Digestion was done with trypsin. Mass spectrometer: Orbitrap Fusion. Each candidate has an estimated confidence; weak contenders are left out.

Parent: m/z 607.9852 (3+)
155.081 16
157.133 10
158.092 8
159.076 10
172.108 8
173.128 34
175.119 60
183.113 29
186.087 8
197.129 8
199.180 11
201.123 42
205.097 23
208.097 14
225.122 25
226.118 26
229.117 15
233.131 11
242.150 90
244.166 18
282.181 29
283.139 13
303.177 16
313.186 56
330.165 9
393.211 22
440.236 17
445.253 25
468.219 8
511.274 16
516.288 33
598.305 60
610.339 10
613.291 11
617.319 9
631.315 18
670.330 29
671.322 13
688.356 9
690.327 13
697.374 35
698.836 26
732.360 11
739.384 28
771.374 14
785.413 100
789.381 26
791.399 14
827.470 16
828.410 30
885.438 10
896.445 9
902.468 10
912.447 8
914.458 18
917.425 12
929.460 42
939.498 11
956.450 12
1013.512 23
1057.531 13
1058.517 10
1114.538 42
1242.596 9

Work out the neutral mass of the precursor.
Computed: 1820.934 Da. Method: (m/z − 1.00728) × 3.

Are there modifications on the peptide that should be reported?
No, nothing to report.

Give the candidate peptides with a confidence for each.
- LQALGPQGQTMVSAHQR 0.99

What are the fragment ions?
mz,ion
155.081,internal GP
158.092,y1-NH3
159.076,internal SA
175.119,y1
186.087,internal QG
225.122,b2-NH3
226.118,internal PQ
242.150,b2
283.139,internal GPQ
303.177,y2
313.186,b3
440.236,y3
511.274,y4
598.305,y5
613.291,y11-NH3²⁺
670.330,y12²⁺
690.327,y13-NH3²⁺
697.374,y6
698.836,y13²⁺
828.410,y7
929.460,y8
1114.538,y10
1242.596,y11
Probably mixed in: DKTGADTVEIGTDAGGVGR/3 at m/z 606.96, with y5 445.253, y6 516.288, y7 631.315, y8 732.360, y9 789.381, y10 902.468, b9 917.425